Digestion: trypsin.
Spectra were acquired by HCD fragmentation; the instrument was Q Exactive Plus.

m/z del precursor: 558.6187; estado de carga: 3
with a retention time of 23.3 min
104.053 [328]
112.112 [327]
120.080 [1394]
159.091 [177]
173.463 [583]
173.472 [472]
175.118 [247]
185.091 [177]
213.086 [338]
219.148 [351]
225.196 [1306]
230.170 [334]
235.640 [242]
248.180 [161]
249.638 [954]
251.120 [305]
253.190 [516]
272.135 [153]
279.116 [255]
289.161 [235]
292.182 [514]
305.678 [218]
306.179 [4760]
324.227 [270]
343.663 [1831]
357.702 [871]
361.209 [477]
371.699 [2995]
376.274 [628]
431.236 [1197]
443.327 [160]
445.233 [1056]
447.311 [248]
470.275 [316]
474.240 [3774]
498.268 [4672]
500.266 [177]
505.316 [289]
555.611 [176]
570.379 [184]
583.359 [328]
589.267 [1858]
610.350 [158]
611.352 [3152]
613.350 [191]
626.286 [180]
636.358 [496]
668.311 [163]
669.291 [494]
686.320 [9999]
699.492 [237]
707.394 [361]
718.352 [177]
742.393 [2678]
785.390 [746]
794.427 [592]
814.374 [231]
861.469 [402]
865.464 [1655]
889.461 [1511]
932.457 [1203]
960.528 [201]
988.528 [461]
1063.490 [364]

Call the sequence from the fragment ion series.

Precursor m/z 558.6187, charge 3+, neutral mass 1672.834 Da.

y ladder, starting at 19.018 for water plus a proton, read from the C-terminus:
y1 175.118: +156.100 = R
y ion 289.161: +114.043 = perhaps N, or G + G
y ion 474.240: +185.079 = a gap that may be A + N, or G + Q (this step gives no order)
y ion 589.267: +115.027 = D
y ion 686.320: +97.053 = P
y ion 785.390: +99.070 = V
y ion 932.457: +147.067 = F
y ion 1063.490: +131.033 = M
Delta mass, final y ion to intact peptide (MH+): 610.35 = residues not identified by this step

b series, N-terminal end first, starting from the mass of a proton (1.007):
b1 361.209: +360.202 = M with the terminal +229.16
b2 498.268: +137.059 = H
b3 611.352: +113.084 = L/I
b4 742.393: +131.041 = M
b5 889.461: +147.068 = F
b6 988.528: +99.067 = V

Partial sequence: (+229.16)-MHLMFVPD(185.079 Da)(114.043 Da)R. Any L could be I.

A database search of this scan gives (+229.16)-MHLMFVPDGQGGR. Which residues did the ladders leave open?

GQ weighs 185.080, for the gap of 185.079.
GG weighs 114.043, for the gap of 114.043.
Its calculated mass is 1672.838 Da, and the precursor gives 1672.834.

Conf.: 99%
Peak assignments: 175.118 [y1], 289.161 [y3], 474.240 [y5], 589.267 [y6], 686.320 [y7], 343.663 [y7++], 785.390 [y8], 932.457 [y9], 1063.490 [y10], 361.209 [b1], 498.268 [b2], 249.638 [b2++], 611.352 [b3], 306.179 [b3++], 742.393 [b4], 371.699 [b4++], 889.461 [b5], 445.233 [b5++], 988.528 [b6], 272.135 [y3-NH3], 668.311 [y7-H2O], 669.291 [y7-NH3], 470.275 [a2], 583.359 [a3], 861.469 [a5], 960.528 [a6], 185.091 [int PD-CO], 213.086 [int PD], 251.120 [int MF-CO], 279.116 [int MF], 104.053 [imm M], 120.080 [imm F], 230.170 [intact tag]